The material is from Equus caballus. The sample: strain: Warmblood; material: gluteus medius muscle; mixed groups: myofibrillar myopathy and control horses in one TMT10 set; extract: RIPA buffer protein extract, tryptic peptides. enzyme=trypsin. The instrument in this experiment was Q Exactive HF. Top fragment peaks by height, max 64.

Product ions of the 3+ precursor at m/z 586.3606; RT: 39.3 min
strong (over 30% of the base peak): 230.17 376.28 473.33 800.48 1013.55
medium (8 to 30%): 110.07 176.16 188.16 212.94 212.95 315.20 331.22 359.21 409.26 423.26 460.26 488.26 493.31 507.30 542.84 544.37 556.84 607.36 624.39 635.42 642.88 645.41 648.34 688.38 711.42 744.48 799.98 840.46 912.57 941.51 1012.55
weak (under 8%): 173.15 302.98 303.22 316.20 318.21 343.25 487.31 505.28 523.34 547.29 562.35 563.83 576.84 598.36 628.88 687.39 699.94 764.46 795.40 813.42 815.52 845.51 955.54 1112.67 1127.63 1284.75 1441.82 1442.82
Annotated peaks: 230.17 (whole tag); 331.22 (a_1); 359.21 (b_1); 376.28 (y_1); 423.26 (b_3^2+); 460.26 (a_2); 473.33 (y_2); 488.26 (b_2); 507.30 (b_5^2+); 544.37 (y_3); 556.84 (b_6^2+); 598.36 (b_7-18^2+); 607.36 (b_7^2+); 635.42 (y_8^2+); 642.88 (b_8^2+); 645.41 (y_4); 699.94 (y_9^2+); 744.48 (y_5); 815.52 (y_6); 845.51 (b_3); 912.57 (y_7); 1112.67 (b_6); 1284.75 (b_8)
Top hit: (tmt)-EEK(tmt)PAVTAPK(tmt)
ID confidence: very strong, 99%
PTMs: a TMT 6/10/11-plex tag on the N-terminus, a TMT 6/10/11-plex tag on K3 and a TMT 6/10/11-plex tag on K10 | Precursor mass error: -5.9 ppm | Intensity explained: 49% | Bonds covered: 9 of 9 | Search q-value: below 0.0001 | Source protein: Alpha-crystallin B chain (CRYAB, F6SYI2) | Position in protein: 157-166 | Order not shown by the fragments: none